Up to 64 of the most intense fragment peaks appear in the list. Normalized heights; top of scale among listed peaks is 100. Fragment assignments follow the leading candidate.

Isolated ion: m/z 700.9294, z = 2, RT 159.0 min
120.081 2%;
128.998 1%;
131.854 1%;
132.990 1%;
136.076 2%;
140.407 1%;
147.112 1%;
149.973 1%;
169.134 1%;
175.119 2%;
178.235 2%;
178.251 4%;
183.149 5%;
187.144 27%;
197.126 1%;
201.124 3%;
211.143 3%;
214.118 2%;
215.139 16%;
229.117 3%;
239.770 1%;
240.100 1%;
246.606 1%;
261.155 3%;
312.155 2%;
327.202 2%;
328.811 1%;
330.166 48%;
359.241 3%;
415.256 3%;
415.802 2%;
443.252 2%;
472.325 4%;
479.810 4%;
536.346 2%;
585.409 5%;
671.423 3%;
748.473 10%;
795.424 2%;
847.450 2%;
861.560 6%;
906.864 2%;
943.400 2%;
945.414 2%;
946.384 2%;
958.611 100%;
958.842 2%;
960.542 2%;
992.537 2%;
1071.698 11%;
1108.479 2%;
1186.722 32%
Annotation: imm. Y (136.076) | y1 (175.119) | int. LP-28 (183.149) | a2 (187.144) | b2-18 (197.126) | int. LD-28 (201.124) | int. LP (211.143) | b2 (215.139) | int. LD (229.117) | b3-18 (312.155) | b3 (330.166) | y3 (359.241) | a4 (415.256) | b4 (443.252) | y4 (472.325) | y8^2+ (479.810) | y9^2+ (536.346) | y5 (585.409) | y6 (748.473) | y7 (861.560) | y8 (958.611) | y9 (1071.698) | y10 (1186.722)
Matches:
1. TLDLPLYILAIR (0.99)
Mods: none
Chemical formula: C67H113N15O17
Calculated monoisotopic mass: 1399.8439 Da
Precursor mass error: +0.3 ppm
Explained intensity: 85%
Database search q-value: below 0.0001
Protein match: Coatomer subunit alpha (copa-1, Q9N4H7)
Residues: 567-578
Species: Caenorhabditis elegans
Observed mass: 1399.844 Da

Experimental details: The specimen is from Caenorhabditis elegans. Sample details: material: whole body; genotype: wild type; treatment: Escherichia coli OP50 (control); time: 12 h post L4 (young adult); medium: peptone-free medium plates. Proteins were proteolysed with trypsin. Acquired on Orbitrap Fusion Lumos with HCD.